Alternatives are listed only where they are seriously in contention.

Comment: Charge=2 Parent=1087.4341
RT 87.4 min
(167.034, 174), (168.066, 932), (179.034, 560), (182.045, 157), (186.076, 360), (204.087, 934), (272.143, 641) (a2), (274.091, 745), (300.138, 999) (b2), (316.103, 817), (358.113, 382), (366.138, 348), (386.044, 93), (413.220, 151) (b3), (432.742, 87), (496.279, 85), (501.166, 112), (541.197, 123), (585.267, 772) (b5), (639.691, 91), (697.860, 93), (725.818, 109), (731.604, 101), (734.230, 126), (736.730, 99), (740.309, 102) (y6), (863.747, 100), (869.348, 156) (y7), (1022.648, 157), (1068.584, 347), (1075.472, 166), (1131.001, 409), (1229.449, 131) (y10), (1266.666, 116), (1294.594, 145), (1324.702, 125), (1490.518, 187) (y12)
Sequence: [+26.0157]-LC[+57.0215]LGDVC[+57.0215]TC[+57.0215]AEESC[+57.0215]SMQK (prob. 40%)
Precursor neutral mass: 2172.854 Da

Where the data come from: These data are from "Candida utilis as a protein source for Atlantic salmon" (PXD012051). The sample was sourced from Salmo salar. Recorded for this sample: material: blood plasma. Proteins were proteolysed with trypsin. Measured on Q Exactive.